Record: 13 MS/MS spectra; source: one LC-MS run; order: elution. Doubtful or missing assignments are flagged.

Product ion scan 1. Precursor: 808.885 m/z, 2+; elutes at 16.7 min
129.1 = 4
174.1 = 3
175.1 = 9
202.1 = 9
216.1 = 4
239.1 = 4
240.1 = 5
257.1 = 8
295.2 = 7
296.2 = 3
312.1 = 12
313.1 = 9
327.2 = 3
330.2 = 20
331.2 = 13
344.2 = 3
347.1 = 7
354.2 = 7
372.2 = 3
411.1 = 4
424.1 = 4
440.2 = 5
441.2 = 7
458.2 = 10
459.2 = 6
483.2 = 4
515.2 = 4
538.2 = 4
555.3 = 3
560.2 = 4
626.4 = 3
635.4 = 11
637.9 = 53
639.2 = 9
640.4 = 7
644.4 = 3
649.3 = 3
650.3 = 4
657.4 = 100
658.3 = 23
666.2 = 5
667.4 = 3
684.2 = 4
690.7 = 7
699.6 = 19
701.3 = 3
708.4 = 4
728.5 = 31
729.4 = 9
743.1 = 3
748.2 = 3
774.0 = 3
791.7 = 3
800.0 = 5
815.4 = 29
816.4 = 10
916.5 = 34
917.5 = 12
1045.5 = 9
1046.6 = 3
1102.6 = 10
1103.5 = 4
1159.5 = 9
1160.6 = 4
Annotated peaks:
- 175.1: y1
- 331.2: y3
- 560.2: y5
- 657.4: y6
- 728.5: y7
- 815.4: y8
- 916.5: y9
- 1045.5: y10
- 1102.6: y11
- 1159.5: y12
- 644.4: y13++
- 708.4: y14++
- 202.1: b2
- 330.2: b3
- 458.2: b4
- 515.2: b5
- 701.3: b7
- 257.1: y2-NH3
- 635.4: y13-H2O++
- 312.1: b3-H2O
- 440.2: b4-H2O
- 441.2: b4-NH3
- 555.3: b6-NH3
- 684.2: b7-NH3
- 174.1: a2
- 800.0: p-H2O++
- 658.3: y6 isotope
- 729.4: y7 isotope
- 816.4: y8 isotope
- 917.5: y9 isotope
- 1046.6: y10 isotope
- 1103.5: y11 isotope
- 1160.6: y12 isotope
Candidate sequences: {"NSQQGGETSAPTQGVR": "almost certain, 99%"}

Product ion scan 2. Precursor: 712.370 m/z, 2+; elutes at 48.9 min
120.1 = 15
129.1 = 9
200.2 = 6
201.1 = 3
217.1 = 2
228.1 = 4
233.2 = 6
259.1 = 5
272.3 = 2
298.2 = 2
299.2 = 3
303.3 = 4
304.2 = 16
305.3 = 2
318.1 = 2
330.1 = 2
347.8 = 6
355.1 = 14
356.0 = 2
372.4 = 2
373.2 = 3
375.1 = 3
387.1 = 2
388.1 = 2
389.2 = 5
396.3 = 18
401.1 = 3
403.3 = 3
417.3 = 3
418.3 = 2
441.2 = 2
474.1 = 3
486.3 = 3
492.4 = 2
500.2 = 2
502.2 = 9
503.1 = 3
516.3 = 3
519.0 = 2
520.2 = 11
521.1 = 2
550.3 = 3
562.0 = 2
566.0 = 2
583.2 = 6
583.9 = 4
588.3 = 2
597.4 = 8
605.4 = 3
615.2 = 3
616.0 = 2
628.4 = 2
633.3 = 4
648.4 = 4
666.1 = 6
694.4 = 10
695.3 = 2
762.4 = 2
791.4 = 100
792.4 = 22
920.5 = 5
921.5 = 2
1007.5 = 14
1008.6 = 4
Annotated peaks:
- 500.2: y5
- 597.4: y6
- 694.4: y7
- 347.8: y7++
- 791.4: y8
- 396.3: y8++
- 920.5: y9
- 1007.5: y10
- 304.2: b3
- 417.3: b4
- 633.3: b6
- 486.3: b5-H2O
- 129.1: a2
- 389.2: a4
- 605.4: a6
- 120.1: imm(F)
- 695.3: y7 isotope
- 792.4: y8 isotope
- 921.5: y9 isotope
- 1008.6: y10 isotope
Candidate sequences: {"VGFISEPPPGGNPR": "almost certain, 99%"}

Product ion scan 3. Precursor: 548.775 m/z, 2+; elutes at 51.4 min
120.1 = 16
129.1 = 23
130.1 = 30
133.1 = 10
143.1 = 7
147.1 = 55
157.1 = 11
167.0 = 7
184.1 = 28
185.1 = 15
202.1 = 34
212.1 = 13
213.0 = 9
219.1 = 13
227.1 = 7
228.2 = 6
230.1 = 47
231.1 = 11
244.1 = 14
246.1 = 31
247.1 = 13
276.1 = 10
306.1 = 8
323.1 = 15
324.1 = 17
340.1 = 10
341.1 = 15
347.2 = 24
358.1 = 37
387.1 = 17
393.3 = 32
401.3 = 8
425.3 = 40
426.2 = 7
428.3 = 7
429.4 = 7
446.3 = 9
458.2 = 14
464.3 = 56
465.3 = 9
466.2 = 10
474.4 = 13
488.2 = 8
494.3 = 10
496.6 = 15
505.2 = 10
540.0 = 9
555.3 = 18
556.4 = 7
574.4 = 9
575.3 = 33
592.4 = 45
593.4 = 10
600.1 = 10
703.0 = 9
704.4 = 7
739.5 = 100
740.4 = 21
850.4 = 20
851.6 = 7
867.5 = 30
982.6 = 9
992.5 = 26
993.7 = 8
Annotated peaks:
- 147.1: y1
- 246.1: y2
- 393.3: y3
- 464.3: y4
- 592.4: y5
- 739.5: y6
- 867.5: y7
- 982.6: y8
- 230.1: b2
- 358.1: b3
- 505.2: b4
- 704.4: b6
- 129.1: y1-H2O
- 130.1: y1-NH3
- 574.4: y5-H2O
- 575.3: y5-NH3
- 212.1: b2-H2O
- 340.1: b3-H2O
- 341.1: b3-NH3
- 488.2: b4-NH3
- 202.1: a2
- 540.0: p-H2O++
- 120.1: imm(F)
- 465.3: y4 isotope
- 593.4: y5 isotope
- 740.4: y6 isotope
Candidate sequences: {"NDQFQAFVK": "almost certain, 99%"}

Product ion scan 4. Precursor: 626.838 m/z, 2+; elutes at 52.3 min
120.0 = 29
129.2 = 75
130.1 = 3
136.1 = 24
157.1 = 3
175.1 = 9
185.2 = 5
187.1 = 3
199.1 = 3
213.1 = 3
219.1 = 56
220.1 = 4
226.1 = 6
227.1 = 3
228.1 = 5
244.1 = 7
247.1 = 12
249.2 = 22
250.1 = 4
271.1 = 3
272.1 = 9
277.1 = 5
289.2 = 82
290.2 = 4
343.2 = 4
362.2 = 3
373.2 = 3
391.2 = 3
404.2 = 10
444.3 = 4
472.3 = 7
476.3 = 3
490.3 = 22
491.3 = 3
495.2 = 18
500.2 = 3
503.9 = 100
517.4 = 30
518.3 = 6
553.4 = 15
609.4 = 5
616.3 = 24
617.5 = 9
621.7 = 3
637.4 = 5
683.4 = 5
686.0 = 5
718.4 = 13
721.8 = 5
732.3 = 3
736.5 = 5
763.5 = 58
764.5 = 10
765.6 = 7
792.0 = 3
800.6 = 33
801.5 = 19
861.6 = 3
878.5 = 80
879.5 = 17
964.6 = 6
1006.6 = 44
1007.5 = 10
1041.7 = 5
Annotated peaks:
- 175.1: y1
- 289.2: y2
- 404.2: y3
- 517.4: y4
- 616.3: y5
- 763.5: y6
- 878.5: y7
- 1006.6: y8
- 503.9: y8++
- 553.4: y9++
- 247.1: b2
- 490.3: b4
- 637.4: b5
- 736.5: b6
- 964.6: b8
- 157.1: y1-H2O
- 271.1: y2-H2O
- 272.1: y2-NH3
- 500.2: y4-NH3
- 472.3: b4-H2O
- 718.4: b6-H2O
- 219.1: a2
- 609.4: a5
- 491.3: b4 isotope
- 518.3: y4 isotope
- 617.5: y5 isotope
- 764.5: y6 isotope
- 879.5: y7 isotope
- 1007.5: y8 isotope
Candidate sequences: {"FVKDFVLDNR": "almost certain, 99%"}

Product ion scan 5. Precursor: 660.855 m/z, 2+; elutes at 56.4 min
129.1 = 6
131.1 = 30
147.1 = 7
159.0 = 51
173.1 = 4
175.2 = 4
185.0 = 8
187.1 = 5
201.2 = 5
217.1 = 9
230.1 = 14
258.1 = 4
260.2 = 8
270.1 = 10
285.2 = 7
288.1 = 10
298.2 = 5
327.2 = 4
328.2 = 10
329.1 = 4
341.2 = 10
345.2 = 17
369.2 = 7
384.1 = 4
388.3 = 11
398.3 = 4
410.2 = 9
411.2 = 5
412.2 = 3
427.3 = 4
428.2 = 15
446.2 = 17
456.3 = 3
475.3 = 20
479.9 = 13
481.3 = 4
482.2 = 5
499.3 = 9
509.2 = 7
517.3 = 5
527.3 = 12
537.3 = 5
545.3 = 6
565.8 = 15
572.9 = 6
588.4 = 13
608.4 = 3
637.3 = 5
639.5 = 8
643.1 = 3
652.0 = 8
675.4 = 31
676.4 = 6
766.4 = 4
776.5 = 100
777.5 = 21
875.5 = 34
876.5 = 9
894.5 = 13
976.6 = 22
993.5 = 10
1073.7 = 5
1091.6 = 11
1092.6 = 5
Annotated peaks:
- 147.1: y1
- 260.2: y2
- 388.3: y4
- 475.3: y5
- 588.4: y6
- 675.4: y7
- 776.5: y8
- 875.5: y9
- 976.6: y10
- 1091.6: y11
- 159.0: b2
- 230.1: b3
- 345.2: b4
- 446.2: b5
- 545.3: b6
- 129.1: y1-H2O
- 479.9: y10-H2O++
- 1073.7: y11-H2O
- 327.2: b4-H2O
- 428.2: b5-H2O
- 527.3: b6-H2O
- 131.1: a2
- 517.3: a6
- 652.0: p-H2O++
- 676.4: y7 isotope
- 777.5: y8 isotope
- 876.5: y9 isotope
- 1092.6: y11 isotope
Candidate sequences: {"SAADTVTSLSGAIK": "almost certain, 99%"}

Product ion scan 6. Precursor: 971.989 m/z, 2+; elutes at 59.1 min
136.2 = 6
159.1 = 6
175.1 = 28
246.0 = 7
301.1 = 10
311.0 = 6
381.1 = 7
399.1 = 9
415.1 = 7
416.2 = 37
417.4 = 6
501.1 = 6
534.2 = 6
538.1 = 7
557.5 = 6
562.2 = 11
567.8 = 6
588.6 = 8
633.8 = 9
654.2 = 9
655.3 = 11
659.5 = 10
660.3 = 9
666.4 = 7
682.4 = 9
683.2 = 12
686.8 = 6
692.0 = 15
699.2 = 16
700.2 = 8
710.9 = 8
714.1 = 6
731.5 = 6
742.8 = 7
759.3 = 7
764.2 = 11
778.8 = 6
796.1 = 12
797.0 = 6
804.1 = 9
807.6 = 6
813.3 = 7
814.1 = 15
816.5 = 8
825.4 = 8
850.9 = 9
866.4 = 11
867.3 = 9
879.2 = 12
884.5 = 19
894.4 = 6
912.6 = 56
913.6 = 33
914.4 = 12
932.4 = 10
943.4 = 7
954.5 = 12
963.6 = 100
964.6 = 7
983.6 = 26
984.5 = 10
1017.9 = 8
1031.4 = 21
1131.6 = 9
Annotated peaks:
- 175.1: y1
- 416.2: y3
- 659.5: y6
- 912.6: y9
- 983.6: y10
- 301.1: b2
- 415.1: b3
- 562.2: b4
- 699.2: b5
- 813.3: b6
- 1031.4: b8
- 894.4: y9-H2O
- 943.4: b7-NH3
- 534.2: a4
- 932.4: a7
- 417.4: y3 isotope
- 700.2: b5 isotope
- 913.6: y9 isotope
- 984.5: y10 isotope
Candidate sequences: {"WNNFHNFAPGVAGDLKR": "almost certain, 99%"}

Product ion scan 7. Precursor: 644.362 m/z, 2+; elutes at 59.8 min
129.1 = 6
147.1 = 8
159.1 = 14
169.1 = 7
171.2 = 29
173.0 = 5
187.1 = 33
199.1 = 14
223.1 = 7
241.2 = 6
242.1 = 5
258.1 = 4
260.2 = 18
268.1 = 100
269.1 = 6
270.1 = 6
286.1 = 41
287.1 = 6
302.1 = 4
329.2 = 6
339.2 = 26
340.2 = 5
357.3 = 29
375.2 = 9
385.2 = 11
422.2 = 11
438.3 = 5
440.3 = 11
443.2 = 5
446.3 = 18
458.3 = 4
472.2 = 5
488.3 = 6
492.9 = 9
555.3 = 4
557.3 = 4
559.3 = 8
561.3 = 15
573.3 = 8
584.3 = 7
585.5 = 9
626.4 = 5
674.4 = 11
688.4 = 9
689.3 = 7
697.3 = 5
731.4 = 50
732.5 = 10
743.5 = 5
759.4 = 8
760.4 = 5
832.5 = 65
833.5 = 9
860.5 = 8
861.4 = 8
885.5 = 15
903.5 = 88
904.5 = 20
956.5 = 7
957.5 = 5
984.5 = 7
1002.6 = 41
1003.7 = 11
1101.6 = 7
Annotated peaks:
- 147.1: y1
- 260.2: y2
- 375.2: y3
- 446.3: y4
- 561.3: y5
- 674.4: y6
- 731.4: y7
- 832.5: y8
- 903.5: y9
- 1002.6: y10
- 1101.6: y11
- 187.1: b2
- 286.1: b3
- 385.2: b4
- 557.3: b6
- 129.1: y1-H2O
- 885.5: y9-H2O
- 984.5: y10-H2O
- 492.9: y10-H2O++
- 169.1: b2-H2O
- 268.1: b3-H2O
- 438.3: b5-H2O
- 159.1: a2
- 258.1: a3
- 357.3: a4 or y3-H2O
- 732.5: y7 isotope
- 833.5: y8 isotope
- 904.5: y9 isotope
- 1003.7: y10 isotope
Candidate sequences: {"VSVVATGIDADLK": "almost certain, 99%"}

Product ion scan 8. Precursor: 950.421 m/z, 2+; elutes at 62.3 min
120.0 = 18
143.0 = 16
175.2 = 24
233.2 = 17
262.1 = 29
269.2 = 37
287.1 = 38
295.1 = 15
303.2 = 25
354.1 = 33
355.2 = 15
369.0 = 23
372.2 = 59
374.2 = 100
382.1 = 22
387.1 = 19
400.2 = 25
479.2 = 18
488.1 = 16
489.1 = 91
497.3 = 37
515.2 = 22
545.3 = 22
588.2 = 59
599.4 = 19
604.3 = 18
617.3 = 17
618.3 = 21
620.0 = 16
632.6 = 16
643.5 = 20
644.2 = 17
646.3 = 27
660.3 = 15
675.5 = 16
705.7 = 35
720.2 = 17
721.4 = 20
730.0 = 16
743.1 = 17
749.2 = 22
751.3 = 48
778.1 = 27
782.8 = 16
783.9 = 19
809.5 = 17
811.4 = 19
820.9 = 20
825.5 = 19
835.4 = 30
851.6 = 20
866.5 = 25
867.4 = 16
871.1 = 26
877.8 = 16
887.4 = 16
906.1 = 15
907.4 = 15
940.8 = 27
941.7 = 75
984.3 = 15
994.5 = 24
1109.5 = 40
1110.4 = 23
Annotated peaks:
- 175.2: y1
- 588.2: y6
- 751.3: y7
- 866.5: y8
- 994.5: y9
- 1109.5: y10
- 620.0: y11++
- 287.1: b4
- 400.2: b5
- 515.2: b6
- 269.2: b4-H2O
- 382.1: b5-H2O
- 497.3: b6-H2O
- 644.2: b7-H2O
- 372.2: a5
- 941.7: p-H2O++
- 120.0: imm(F)
- 867.4: y8 isotope
- 1110.4: y10 isotope
Candidate sequences: {"AGTGIDFEDQDYIDAGGR": "almost certain, 99%"}

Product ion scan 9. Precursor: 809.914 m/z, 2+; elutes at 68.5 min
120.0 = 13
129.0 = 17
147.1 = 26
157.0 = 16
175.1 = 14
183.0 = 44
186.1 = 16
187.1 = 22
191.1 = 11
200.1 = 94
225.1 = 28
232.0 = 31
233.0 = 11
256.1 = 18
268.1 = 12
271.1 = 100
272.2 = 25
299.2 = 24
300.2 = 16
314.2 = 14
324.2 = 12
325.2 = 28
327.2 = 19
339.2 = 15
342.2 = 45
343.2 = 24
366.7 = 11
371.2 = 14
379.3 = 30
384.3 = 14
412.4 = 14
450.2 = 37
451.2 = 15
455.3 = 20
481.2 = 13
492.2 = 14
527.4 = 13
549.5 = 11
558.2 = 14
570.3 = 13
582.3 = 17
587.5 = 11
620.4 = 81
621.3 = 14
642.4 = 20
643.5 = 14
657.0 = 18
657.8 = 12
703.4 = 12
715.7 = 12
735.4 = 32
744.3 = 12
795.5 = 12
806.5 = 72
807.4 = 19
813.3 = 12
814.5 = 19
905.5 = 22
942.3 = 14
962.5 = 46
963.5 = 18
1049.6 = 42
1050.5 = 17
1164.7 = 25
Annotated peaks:
- 175.1: y1
- 232.0: y2
- 379.3: y3
- 450.2: y4
- 620.4: y6
- 735.4: y7
- 806.5: y8
- 905.5: y9
- 962.5: y10
- 1049.6: y11
- 1164.7: y12
- 200.1: b2
- 271.1: b3
- 342.2: b4
- 455.3: b5
- 570.3: b6
- 813.3: b9
- 157.0: y1-H2O
- 183.0: b2-NH3
- 324.2: b4-H2O
- 325.2: b4-NH3
- 314.2: a4
- 120.0: imm(F)
- 451.2: y4 isotope
- 621.3: y6 isotope
- 807.4: y8 isotope
- 963.5: y10 isotope
- 1050.5: y11 isotope
Candidate sequences: {"AQAAIDSGVADGIAFGR": "about even, 50%", "AQAALDSGVADGIAFGR": "about even, 50%"}
I/L variants: identical fragment masses.

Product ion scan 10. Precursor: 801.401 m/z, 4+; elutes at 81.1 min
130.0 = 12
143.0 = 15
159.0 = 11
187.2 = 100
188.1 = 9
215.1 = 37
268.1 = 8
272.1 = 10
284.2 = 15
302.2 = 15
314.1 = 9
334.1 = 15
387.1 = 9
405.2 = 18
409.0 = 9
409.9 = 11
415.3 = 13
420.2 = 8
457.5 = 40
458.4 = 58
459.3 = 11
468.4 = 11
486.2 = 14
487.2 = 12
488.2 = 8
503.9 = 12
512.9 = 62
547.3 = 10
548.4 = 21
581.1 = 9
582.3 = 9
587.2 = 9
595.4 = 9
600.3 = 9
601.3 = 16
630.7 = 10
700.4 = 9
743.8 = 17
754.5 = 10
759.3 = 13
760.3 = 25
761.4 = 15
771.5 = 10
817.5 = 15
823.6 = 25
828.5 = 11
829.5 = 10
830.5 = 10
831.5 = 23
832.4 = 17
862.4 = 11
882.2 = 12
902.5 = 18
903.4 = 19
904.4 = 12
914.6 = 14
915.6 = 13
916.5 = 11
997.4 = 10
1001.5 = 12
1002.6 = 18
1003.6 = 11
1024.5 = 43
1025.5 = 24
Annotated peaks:
- 420.2: y3
- 771.5: y6
- 828.5: y7
- 1024.5: y9
- 512.9: y9++
- 882.2: y17++
- 215.1: b2
- 302.2: b3
- 284.2: b3-H2O
- 601.3: b6-H2O
- 700.4: b7-H2O
- 187.2: a2
- 548.4: b5 or y10++
- 754.5: y14++ or y6-NH3
- 159.0: imm(W)
- 1025.5: y9 isotope
Candidate sequences: {"TLSMDAVQQANSGHPGTPMALAPVGHTIWSK": "highly likely, 90%"}

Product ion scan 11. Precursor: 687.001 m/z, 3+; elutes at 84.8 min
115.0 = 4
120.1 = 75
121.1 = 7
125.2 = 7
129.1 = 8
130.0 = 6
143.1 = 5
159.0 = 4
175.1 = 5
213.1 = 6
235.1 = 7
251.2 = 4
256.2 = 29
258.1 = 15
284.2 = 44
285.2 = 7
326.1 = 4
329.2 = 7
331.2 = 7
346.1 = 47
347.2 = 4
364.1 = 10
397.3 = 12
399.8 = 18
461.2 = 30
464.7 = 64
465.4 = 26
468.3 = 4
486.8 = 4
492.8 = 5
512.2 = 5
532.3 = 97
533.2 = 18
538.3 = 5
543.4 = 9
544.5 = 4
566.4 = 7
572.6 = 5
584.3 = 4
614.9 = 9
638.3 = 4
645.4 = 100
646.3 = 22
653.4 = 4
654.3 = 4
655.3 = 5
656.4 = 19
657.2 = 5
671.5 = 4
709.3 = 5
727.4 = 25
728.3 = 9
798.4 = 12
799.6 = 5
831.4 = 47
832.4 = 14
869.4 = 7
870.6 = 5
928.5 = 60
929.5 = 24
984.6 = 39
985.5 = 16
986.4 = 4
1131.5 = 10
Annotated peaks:
- 175.1: y1
- 346.1: y3
- 461.2: y4
- 532.3: y5
- 645.4: y6
- 831.4: y7
- 928.5: y8
- 464.7: y8++
- 538.3: y9++
- 331.2: b3
- 543.4: b5
- 656.4: b6
- 727.4: b7
- 364.1: b7++
- 798.4: b8
- 399.8: b8++
- 869.4: b9
- 984.6: b10
- 492.8: b10++
- 1131.5: b11
- 566.4: b11++
- 614.9: b12++
- 638.3: b6-H2O
- 709.3: b7-H2O
- 120.1: imm(F)
- 159.0: imm(W)
- 533.2: y5 isotope
- 544.5: b5 isotope
- 646.3: y6 isotope
- 728.3: b7 isotope
- 799.6: b8 isotope
- 832.4: y7 isotope
- 929.5: y8 isotope
- 985.5: b10 isotope
Candidate sequences: {"KSDPDLAAADFPWIADNGR": "almost certain, 99%"}

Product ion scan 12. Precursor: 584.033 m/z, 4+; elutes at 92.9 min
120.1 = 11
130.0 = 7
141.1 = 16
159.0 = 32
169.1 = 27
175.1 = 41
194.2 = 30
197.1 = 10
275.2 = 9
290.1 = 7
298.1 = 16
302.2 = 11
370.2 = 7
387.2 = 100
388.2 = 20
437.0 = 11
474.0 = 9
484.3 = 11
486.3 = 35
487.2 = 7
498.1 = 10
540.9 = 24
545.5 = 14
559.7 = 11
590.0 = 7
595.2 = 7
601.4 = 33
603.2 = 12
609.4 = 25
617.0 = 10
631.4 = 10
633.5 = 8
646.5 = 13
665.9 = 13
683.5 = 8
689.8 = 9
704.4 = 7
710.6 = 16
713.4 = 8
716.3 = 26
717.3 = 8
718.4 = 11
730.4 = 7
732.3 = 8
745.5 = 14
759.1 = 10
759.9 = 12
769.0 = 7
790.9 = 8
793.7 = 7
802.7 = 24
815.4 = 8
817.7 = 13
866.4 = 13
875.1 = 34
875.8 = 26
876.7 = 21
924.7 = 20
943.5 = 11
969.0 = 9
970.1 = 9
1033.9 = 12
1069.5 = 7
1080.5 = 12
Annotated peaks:
- 175.1: y1
- 290.1: y2
- 387.2: y3
- 194.2: y3++
- 486.3: y4
- 601.4: y5
- 716.3: y6
- 815.4: y7
- 943.5: y8
- 1080.5: y9
- 540.9: y9++
- 609.4: y10++
- 665.9: y11++
- 759.1: y12++
- 802.7: y13++
- 969.0: y15++
- 646.5: y15+++
- 1069.5: y17++
- 745.5: y18+++
- 197.1: b2
- 730.4: b6
- 759.9: b12++
- 924.7: b15++
- 617.0: b15+++
- 370.2: y3-NH3
- 169.1: a2
- 120.1: imm(F)
- 159.0: imm(W)
- 388.2: y3 isotope
- 487.2: y4 isotope
- 717.3: y6 isotope
Candidate sequences: {"VPAEWFSWLHHQVDDVPDR": "almost certain, 99%"}

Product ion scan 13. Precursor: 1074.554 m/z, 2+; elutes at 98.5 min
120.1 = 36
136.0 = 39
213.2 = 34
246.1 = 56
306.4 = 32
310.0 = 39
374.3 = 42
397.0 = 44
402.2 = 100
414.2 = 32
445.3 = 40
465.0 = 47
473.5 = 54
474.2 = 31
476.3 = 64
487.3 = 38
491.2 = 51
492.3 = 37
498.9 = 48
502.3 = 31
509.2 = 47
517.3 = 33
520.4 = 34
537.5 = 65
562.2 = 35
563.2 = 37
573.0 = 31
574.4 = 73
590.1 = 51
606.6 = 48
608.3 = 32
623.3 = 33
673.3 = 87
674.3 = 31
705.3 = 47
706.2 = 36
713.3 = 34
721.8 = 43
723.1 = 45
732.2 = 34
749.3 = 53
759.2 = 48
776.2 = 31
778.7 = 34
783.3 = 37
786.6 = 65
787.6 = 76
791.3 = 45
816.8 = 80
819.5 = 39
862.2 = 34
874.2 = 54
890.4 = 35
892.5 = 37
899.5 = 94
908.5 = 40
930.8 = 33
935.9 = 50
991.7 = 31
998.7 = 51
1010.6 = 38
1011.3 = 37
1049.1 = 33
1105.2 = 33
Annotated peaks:
- 246.1: y2
- 402.2: y4
- 473.5: y5
- 574.4: y6
- 673.3: y7
- 786.6: y8
- 899.5: y9
- 998.7: y10
- 374.3: b4
- 608.3: b6
- 723.1: b7
- 136.0: imm(Y)
- 674.3: y7 isotope
Candidate sequences: {"GSNDYADIAGADVIIVTAGVAR": "almost certain, 99%"}

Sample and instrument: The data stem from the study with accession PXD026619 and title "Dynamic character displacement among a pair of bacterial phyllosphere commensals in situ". Organisms in this study: Rhizobium sp. Leaf68 and Sphingomonas sp. Leaf257. The proteins had been digested by trypsin. Setup: Orbitrap Fusion, HCD. Fragment masses are of low resolution, good to about 0.5 m/z.